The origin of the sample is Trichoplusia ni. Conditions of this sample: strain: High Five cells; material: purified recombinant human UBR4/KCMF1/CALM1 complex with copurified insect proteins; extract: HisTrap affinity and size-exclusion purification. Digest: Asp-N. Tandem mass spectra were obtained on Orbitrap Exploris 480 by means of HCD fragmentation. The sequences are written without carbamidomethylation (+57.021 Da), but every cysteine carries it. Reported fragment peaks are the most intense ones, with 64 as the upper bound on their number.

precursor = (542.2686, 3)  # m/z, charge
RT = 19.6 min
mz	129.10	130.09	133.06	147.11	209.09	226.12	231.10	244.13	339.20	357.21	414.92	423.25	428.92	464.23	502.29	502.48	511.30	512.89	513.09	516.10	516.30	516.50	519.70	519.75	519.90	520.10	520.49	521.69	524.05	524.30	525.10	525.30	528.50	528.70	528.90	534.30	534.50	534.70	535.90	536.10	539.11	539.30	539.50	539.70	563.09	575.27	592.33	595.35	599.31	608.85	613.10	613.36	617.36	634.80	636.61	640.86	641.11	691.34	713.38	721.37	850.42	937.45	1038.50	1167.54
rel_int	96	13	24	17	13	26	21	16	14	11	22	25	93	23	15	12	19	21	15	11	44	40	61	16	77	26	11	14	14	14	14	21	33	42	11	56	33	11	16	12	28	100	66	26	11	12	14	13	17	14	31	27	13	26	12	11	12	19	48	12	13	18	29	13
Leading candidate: DKLTETSEEKTSEK - 0.99
Modified residues: none
Calculated monoisotopic mass: 1623.7839 Da
Precursor error: +0.0 ppm
Intensity explained: 23%
Backbone bonds with an ion: 10 of 13
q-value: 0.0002
From protein: Maternal protein tudor-like isoform X1 (LOC113498000, A0A7E5VZE7)
Protein positions: 2380-2393
Taxon: Trichoplusia ni
Order not shown by the fragments: D1-K2, T11-E13
Assignments: 147.11 is y1 | 464.23 is y4 | 592.33 is y5 | 721.37 is y6 | 850.42 is y7 | 937.45 is y8 | 1038.50 is y9 | 519.75 is y9^2 | 1167.54 is y10 | 634.80 is y11^2 | 691.34 is y12^2 | 244.13 is b2 | 357.21 is b3 | 129.10 is y1-H2O | 130.09 is y1-NH3 | 575.27 is y10-H2O^2 | 226.12 is b2-H2O | 339.20 is b3-H2O